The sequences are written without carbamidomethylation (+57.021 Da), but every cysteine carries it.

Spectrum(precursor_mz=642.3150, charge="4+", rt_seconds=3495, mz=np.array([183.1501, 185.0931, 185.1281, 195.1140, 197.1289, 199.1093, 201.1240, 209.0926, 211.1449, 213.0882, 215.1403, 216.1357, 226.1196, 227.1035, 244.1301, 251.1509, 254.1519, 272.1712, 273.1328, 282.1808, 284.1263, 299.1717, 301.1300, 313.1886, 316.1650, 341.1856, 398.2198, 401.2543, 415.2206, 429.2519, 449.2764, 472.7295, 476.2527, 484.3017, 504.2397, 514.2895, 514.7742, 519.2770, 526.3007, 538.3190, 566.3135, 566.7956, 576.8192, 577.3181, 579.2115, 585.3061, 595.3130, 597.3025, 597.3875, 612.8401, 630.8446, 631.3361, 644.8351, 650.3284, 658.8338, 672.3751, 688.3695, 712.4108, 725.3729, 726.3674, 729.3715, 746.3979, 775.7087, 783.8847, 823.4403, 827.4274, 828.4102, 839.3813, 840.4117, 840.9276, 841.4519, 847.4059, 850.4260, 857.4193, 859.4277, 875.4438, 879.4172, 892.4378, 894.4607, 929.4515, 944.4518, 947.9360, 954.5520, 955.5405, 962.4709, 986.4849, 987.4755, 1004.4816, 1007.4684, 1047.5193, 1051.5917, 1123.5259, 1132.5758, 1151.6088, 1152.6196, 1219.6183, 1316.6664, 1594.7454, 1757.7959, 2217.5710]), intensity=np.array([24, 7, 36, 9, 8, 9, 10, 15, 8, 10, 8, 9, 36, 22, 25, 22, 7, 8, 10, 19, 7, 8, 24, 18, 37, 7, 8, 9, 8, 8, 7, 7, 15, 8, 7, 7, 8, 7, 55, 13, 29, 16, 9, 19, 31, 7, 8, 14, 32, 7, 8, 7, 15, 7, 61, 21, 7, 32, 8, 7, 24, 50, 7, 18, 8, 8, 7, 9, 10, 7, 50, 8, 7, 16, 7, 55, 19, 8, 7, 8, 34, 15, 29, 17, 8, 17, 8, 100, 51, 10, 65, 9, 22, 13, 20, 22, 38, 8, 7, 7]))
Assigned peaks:
- 476.25: y5
- 746.40: y7
- 875.44: y8
- 1004.48: y9
- 1132.58: y10
- 566.80: y10^2
- 1219.62: y11
- 1316.67: y12
- 658.83: y12^2
- 1594.75: y14
- 1757.80: y15
- 879.42: y15^2
- 947.94: y16^2
- 244.13: b2
- 341.19: b3
- 672.38: b6
- 729.37: y7-NH3
- 857.42: y8-H2O
- 986.48: y9-H2O
- 650.33: y12-NH3^2
- 226.12: b2-H2O
- 227.10: b2-NH3
- 216.14: a2
- 313.19: a3
- 254.15: int(PVG)
- 284.13: int(DPA)
- 316.17: int(PAF)
- 398.22: int(FLH)
- 429.25: int(PAFL)
- 566.31: int(PAFLH)
Top hit: KDPAFLHYYDPSKEENRPVGGF
Match confidence: 0.99
Modifications: none
Molecular formula: C118H168N30O35
Error: +0.8 ppm
Bonds covered: 12 of 21
Protein match: Pleckstrin-2 (PLEK2, Q9NYT0)
Precursor neutral mass: 2565.231 Da
Stretches of unproven order: K1-D2, A4-L6, Y9-D10, N16-R17, P18-F22

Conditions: organism=Homo sapiens. Sample details: material: cultured colon cancer cells; method: Q Exactive LC-MS/MS. Fragmentation = HCD.